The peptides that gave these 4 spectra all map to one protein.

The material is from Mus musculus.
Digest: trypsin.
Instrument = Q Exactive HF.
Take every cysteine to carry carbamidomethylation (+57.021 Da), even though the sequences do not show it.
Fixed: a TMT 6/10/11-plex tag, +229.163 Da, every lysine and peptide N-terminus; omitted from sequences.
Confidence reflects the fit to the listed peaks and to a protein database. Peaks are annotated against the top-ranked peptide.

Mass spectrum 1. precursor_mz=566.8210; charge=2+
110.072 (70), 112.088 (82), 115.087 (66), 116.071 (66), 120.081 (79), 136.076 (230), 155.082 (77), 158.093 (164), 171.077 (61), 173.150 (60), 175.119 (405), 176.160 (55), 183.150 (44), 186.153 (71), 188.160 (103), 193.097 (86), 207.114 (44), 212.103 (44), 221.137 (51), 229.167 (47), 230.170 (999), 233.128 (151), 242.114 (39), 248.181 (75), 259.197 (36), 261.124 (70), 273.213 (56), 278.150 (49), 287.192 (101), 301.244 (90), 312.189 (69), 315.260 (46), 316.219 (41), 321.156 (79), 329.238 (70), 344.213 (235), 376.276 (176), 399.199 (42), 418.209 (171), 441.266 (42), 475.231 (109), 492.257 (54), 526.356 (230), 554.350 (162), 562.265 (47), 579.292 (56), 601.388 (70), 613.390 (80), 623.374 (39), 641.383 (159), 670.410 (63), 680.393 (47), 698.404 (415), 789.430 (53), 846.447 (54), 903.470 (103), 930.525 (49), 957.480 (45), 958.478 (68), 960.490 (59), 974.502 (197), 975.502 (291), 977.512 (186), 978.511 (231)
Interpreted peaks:
* 175.119 = y1
* 492.257 = y4
* 579.292 = y5
* 789.430 = y7
* 846.447 = y8
* 287.192 = b1
* 344.213 = b2
* 441.266 = b3
* 554.350 = b4
* 641.383 = b5
* 698.404 = b6
* 158.093 = y1-NH3
* 321.156 = y2-NH3
* 418.209 = y3-NH3
* 475.231 = y4-NH3
* 562.265 = y5-NH3
* 623.374 = b5-H2O
* 680.393 = b6-H2O
* 259.197 = a1
* 316.219 = a2
* 526.356 = a4
* 613.390 = a5
* 670.410 = a6
* 242.114 = int SGP
* 112.088 = Imm-R-NH3
* 136.076 = Imm-Y
* 230.170 = cleaved tag
Proposed sequence: GGPLSGPYR [99%]

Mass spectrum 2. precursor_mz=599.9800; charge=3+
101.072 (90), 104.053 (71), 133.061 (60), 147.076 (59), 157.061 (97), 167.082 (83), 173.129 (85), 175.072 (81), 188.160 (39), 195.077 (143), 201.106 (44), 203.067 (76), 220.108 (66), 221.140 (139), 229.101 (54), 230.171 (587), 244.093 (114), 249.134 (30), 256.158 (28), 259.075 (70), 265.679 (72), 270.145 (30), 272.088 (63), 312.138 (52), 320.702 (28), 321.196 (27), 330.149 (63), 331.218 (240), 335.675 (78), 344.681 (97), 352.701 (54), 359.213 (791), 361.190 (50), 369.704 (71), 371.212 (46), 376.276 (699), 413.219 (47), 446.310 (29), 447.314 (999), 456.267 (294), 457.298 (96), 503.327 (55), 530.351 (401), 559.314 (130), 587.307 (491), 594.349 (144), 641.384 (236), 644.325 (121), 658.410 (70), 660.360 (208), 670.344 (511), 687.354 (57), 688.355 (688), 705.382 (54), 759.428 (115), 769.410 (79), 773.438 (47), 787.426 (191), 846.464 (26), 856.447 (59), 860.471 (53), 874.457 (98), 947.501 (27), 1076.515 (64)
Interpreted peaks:
* 376.276 = y1
* 447.314 = y2
* 594.349 = y3
* 359.213 = b1
* 456.267 = b2
* 587.307 = b3
* 688.355 = b4
* 787.426 = b5
* 874.457 = b6
* 1076.515 = b8
* 530.351 = y3-CH4SO
* 658.410 = y4-CH4SO
* 705.382 = y4-NH3
* 773.438 = y5-CH4SO
* 860.471 = y6-CH4SO
* 947.501 = y7-CH4SO
* 670.344 = b4-H2O
* 769.410 = b5-H2O
* 856.447 = b6-H2O
* 331.218 = a1
* 559.314 = a3
* 660.360 = a4
* 759.428 = a5
* 846.464 = a6
* 147.076 = int SS-CO
* 157.061 = int SS-H2O
* 175.072 = int SS
* 201.106 = int PM-CO
* 203.067 = int SD
* 229.101 = int PM
* 244.093 = int DQ
* 312.138 = int PMT-H2O
* 330.149 = int PMT
* 101.072 = Imm-Q
* 104.053 = Imm-M
* 230.171 = cleaved tag
Proposed sequence: EPMTVSSDQM(ox)AK [99%]

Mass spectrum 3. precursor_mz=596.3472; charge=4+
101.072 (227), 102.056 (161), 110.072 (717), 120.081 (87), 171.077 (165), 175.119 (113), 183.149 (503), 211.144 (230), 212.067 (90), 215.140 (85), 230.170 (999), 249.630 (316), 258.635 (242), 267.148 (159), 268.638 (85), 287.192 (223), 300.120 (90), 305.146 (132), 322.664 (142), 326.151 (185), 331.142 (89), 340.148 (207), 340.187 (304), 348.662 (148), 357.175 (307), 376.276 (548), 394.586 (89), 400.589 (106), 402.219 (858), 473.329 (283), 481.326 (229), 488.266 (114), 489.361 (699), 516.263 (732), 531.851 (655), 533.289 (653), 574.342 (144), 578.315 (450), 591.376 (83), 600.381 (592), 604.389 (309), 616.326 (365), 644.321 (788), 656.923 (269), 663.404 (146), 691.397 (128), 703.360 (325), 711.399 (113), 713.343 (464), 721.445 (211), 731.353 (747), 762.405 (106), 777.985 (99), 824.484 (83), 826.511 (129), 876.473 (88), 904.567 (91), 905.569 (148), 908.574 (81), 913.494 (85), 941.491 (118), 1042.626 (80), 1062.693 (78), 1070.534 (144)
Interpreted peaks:
* 376.276 = y1
* 489.361 = y2
* 604.389 = y3
* 481.326 = y4^2
* 1062.693 = y5
* 531.851 = y5^2
* 600.381 = y6^2
* 400.589 = y6^3
* 656.923 = y7^2
* 721.445 = y8^2
* 777.985 = y9^2
* 826.511 = y10^2
* 287.192 = b1
* 402.219 = b2
* 516.263 = b3
* 644.321 = b4
* 731.353 = b5
* 941.491 = b7
* 1070.534 = b8
* 591.376 = y6-H2O^2
* 713.343 = b5-H2O
* 488.266 = a3
* 616.326 = a4
* 703.360 = a5
* 913.494 = a7
* 183.149 = int PI-CO
* 211.144 = int PI
* 340.187 = int PIE
* 574.342 = int TKD
* 711.399 = int HTKD
* 101.072 = Imm-Q
* 102.056 = Imm-E
* 110.072 = Imm-H
* 230.170 = cleaved tag
Proposed sequence: GDNQSPIELHTKDIK [99%]

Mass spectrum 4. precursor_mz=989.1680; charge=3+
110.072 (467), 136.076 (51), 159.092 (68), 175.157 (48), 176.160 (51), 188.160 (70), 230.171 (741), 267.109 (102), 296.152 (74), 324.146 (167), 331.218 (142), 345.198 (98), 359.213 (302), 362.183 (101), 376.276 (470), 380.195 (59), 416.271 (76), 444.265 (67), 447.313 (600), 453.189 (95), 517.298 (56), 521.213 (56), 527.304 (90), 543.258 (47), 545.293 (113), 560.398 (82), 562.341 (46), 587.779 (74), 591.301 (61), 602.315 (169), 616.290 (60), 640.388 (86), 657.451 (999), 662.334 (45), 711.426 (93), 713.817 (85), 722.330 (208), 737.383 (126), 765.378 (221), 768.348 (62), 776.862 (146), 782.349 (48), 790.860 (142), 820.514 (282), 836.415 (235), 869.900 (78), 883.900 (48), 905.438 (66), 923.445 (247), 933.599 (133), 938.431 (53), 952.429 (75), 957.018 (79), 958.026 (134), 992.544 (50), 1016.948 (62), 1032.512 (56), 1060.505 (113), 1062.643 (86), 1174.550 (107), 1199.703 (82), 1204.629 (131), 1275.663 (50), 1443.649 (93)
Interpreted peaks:
* 376.276 = y1
* 447.313 = y2
* 560.398 = y3
* 657.451 = y4
* 820.514 = y5
* 933.599 = y6
* 1062.643 = y7
* 1199.703 = y8
* 359.213 = b1
* 545.293 = b2
* 602.315 = b3
* 765.378 = b4
* 836.415 = b5
* 923.445 = b6
* 1060.505 = b7
* 1174.550 = b8
* 587.779 = b8^2
* 616.290 = b9^2
* 1443.649 = b11
* 722.330 = b11^2
* 790.860 = b12^2
* 883.900 = b13^2
* 952.429 = b14^2
* 1016.948 = b15^2
* 905.438 = b6-H2O
* 713.817 = b11-NH3^2
* 782.349 = b12-NH3^2
* 331.218 = a1
* 517.298 = a2
* 737.383 = a4
* 1032.512 = a7
* 267.109 = int HE
* 296.152 = int HW-CO
* 324.146 = int HW
* 362.183 = int HEL-H2O
* 380.195 = int HEL
* 453.189 = int WHE
* 543.258 = int HELY
* 110.072 = Imm-H
* 136.076 = Imm-Y
* 159.092 = Imm-W
* 230.171 = cleaved tag
Proposed sequence: EWGYASHNGPDHWHELYPIAK [99%]

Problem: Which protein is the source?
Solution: Carbonic anhydrase 3 (Ca3, P16015).

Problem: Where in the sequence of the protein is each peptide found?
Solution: EWGYASHNGPDHWHELYPIAK (4-24), GDNQSPIELHTKDIK (25-39), GGPLSGPYR (81-89), EPMTVSSDQMAK (213-224).

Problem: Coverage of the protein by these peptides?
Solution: The coverage comes to 57 of 260 residues, or 22%.